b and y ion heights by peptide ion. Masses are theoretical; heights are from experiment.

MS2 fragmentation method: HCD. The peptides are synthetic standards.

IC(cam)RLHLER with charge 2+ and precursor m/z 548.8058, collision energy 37
(175.119 100%)(y1) (412.248 16%)(y6^2+) (667.389 12%)(y5) (340.687 12%)(b5^2+) (554.305 11%)(y4) (417.246 10%)(y3) (922.493 9%)(b7) (680.366 9%)(b5) (430.223 8%)(b3) (461.750 7%)(b7^2+)
(397.229 7%)(b6^2+) (304.162 7%)(y2)

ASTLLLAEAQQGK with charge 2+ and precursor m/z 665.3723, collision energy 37
(731.368 100%)(y7) (844.452 89%)(y8) (531.289 63%)(y5) (332.193 60%)(y3) (660.331 47%)(y6) (957.536 44%)(y9) (373.208 33%)(b4) (260.124 29%)(b3) (147.113 26%)(y1) (204.134 26%)(y2)
(460.251 25%)(y4) (486.292 14%)(b5) (159.076 12%)(b2) (1070.620 7%)(y10)

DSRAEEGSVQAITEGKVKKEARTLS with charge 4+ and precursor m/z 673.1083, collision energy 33
(723.917 100%)(y13^2+) (815.978 93%)(y15^2+) (832.343 88%)(b8) (780.459 61%)(y14^2+) (931.412 40%)(b9) (608.872 36%)(y11^2+) (880.007 36%)(y16^2+) (745.311 24%)(b7) (547.320 20%)(y5) (676.362 19%)(y6)
(932.552 18%)(y8) (688.290 16%)(b6) (559.247 15%)(b5) (1031.621 15%)(y9) (1130.507 13%)(b11) (106.050 12%)(y1) (416.675 9%)(b8^2+) (565.757 8%)(b11^2+) (530.239 7%)(b10^2+) (1059.470 7%)(b10)
(359.167 6%)(b3) (402.732 5%)(y7^2+) (482.947 5%)(y13^3+) (466.780 5%)(y8^2+) (466.209 5%)(b9^2+) (1216.737 4%)(y11) (879.437 4%)(b17^2+) (203.066 4%)(b2) (219.134 3%)(y2) (520.642 3%)(y14^3+)
(516.314 3%)(y9^2+) (476.283 3%)(y4)

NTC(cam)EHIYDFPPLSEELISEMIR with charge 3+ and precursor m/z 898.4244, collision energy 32
(1180.473 100%)(b9) (757.400 86%)(y13^2+) (635.318 85%)(y5) (748.402 81%)(y6) (1206.604 69%)(y10) (1416.740 60%)(y12) (1033.404 59%)(b8) (861.486 49%)(y7) (990.529 37%)(y8) (755.314 34%)(b6)
(642.230 29%)(b5) (1119.571 28%)(y9) (175.119 22%)(y1) (548.286 20%)(y4) (419.243 19%)(y3) (639.266 18%)(b10^2+) (1319.688 16%)(y11) (918.377 11%)(b7) (708.874 10%)(y12^2+) (288.203 9%)(y2)
(687.793 8%)(b11^2+) (1513.793 8%)(y13) (590.740 6%)(b9^2+) (517.206 5%)(b8^2+) (1487.662 5%)(b12) (1277.526 5%)(b10) (916.893 3%)(b15^2+) (216.098 3%)(b2) (852.372 2%)(b14^2+) (787.851 2%)(b13^2+)
(505.171 1%)(b4)

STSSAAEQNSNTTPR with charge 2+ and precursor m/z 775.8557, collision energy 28
(1117.523 100%)(y10) (1046.486 100%)(y9) (272.172 78%)(y2) (917.444 76%)(y8) (789.385 53%)(y7) (373.219 36%)(y3) (1188.560 33%)(y11) (675.342 31%)(y6) (588.310 19%)(y5) (474.267 18%)(y4)
(681.816 16%)(y13^2+) (1275.592 15%)(y12) (189.087 15%)(b2) (434.188 14%)(b5) (1362.624 12%)(y13) (762.326 11%)(b8) (634.268 10%)(b7) (1178.492 10%)(b12) (876.369 8%)(b9) (505.225 8%)(b6)
(594.784 7%)(y11^2+) (638.300 6%)(y12^2+) (363.151 6%)(b4) (559.265 5%)(y10^2+) (175.119 5%)(y1)

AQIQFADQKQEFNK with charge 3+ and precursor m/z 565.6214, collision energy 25
(748.381 100%)(y12^2+) (200.103 35%)(b2) (691.839 31%)(y11^2+) (627.809 21%)(y10^2+) (554.275 17%)(y9^2+) (313.187 5%)(b3) (461.243 5%)(y7^2+) (518.757 4%)(y8^2+) (1254.611 3%)(y10) (665.325 2%)(y5)
(1107.543 1%)(y9) (537.267 1%)(y4) (921.479 1%)(y7) (408.224 1%)(y3) (793.420 1%)(y6) (261.156 1%)(y2) (812.410 1%)(y13^2+) (1036.506 1%)(y8) (147.113 1%)(y1)

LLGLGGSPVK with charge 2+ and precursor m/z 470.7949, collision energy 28
(714.414 100%)(y8) (227.175 25%)(b2) (544.309 23%)(y6) (284.197 15%)(b3) (827.499 11%)(y9) (147.113 9%)(y1) (657.393 8%)(y7) (343.234 6%)(y3) (414.253 4%)(y9^2+) (487.287 4%)(y5)

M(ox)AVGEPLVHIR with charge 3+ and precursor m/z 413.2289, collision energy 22
(367.737 100%)(y6^2+) (460.769 61%)(y8^2+) (510.303 53%)(y9^2+) (425.262 29%)(y3) (524.330 28%)(y4) (734.467 26%)(y6) (219.080 23%)(b2) (318.148 21%)(b3) (545.822 15%)(y10^2+) (213.135 8%)(y3^2+)
(504.212 7%)(b5) (288.203 6%)(y2) (637.414 6%)(y5) (920.531 6%)(y8) (262.669 5%)(y4^2+) (714.349 5%)(b7) (601.265 4%)(b6) (175.119 3%)(y1) (532.284 3%)(b10^2+) (432.259 2%)(y7^2+)
(319.211 1%)(y5^2+) (475.742 1%)(b9^2+) (813.417 1%)(b8)

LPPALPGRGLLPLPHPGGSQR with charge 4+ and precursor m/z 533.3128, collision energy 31
(640.702 100%)(y19^3+) (601.305 79%)(y6) (591.872 27%)(b12^2+) (301.156 25%)(y6^2+) (418.212 19%)(y8^2+) (1085.683 17%)(b11) (486.803 17%)(b10^2+) (211.144 16%)(b2) (835.417 16%)(y8) (819.963 12%)(y16^2+)
(673.053 9%)(y20^3+) (546.978 9%)(y16^3+) (543.345 9%)(b11^2+) (504.252 9%)(y5) (608.352 8%)(y18^3+) (738.364 6%)(y7) (523.281 5%)(y10^2+) (584.672 5%)(y17^3+) (646.392 4%)(b7) (912.024 3%)(y18^2+)
(175.119 2%)(y1) (1045.554 2%)(y10) (369.686 2%)(y7^2+) (379.234 2%)(b4) (447.231 2%)(y4) (1182.736 1%)(b12) (960.550 1%)(y19^2+) (972.599 1%)(b10) (430.261 1%)(b9^2+) (495.620 1%)(y14^3+)
(859.515 1%)(b9) (948.501 1%)(y9) (664.875 1%)(y13^2+) (579.823 1%)(y11^2+) (308.197 1%)(b3) (636.365 1%)(y12^2+)

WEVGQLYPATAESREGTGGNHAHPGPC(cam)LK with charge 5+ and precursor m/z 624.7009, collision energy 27
(748.691 100%)(y22^3+) (713.362 26%)(b6) (692.661 17%)(y20^3+) (716.340 14%)(y21^3+) (600.278 12%)(b5) (671.354 12%)(y6) (658.978 6%)(y19^3+) (147.113 5%)(y1) (592.285 5%)(y17^3+) (316.129 4%)(b2)
(635.299 4%)(y18^3+) (876.425 3%)(b7) (803.045 3%)(y23^3+) (808.413 3%)(y7) (879.451 3%)(y8) (270.143 3%)(y7^3+) (260.197 2%)(y2) (415.198 2%)(b3) (1038.487 2%)(y20^2+) (859.413 2%)(b15^2+)
(574.302 2%)(y5) (508.758 2%)(y9^2+) (844.408 1%)(y16^2+) (594.291 1%)(y11^2+) (517.280 1%)(y4) (701.836 1%)(y14^2+) (440.229 1%)(y8^2+) (404.710 1%)(y7^2+) (336.181 1%)(y6^2+) (472.219 1%)(b4)

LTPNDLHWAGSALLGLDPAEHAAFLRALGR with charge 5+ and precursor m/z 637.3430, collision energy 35
(704.894 100%)(y13^2+) (470.265 63%)(y13^3+) (847.460 30%)(y16^2+) (215.139 26%)(b2) (762.408 17%)(y14^2+) (556.328 17%)(y10^2+) (656.368 11%)(y12^2+) (620.849 11%)(y11^2+) (904.002 10%)(y17^2+) (508.607 10%)(y14^3+)
(565.309 9%)(y16^3+) (487.798 7%)(y9^2+) (818.950 5%)(y15^2+) (603.004 5%)(y17^3+) (371.221 3%)(y10^3+) (452.280 3%)(y8^2+) (175.119 3%)(y1) (437.914 2%)(y12^3+) (546.302 2%)(y15^3+) (416.262 1%)(y4)
(960.544 1%)(y18^2+) (414.235 1%)(y11^3+) (632.309 1%)(b12^2+) (232.140 1%)(y2) (1263.612 1%)(b12) (416.761 1%)(y7^2+) (1103.608 1%)(y22^2+) (640.699 1%)(y18^3+) (596.791 1%)(b11^2+) (345.224 1%)(y3)
(1068.090 1%)(y21^2+) (541.262 1%)(b5) (553.275 1%)(b10^2+) (996.063 1%)(y19^2+) (843.787 1%)(y24^3+) (1048.521 1%)(b9) (572.363 1%)(y5) (426.235 1%)(b4)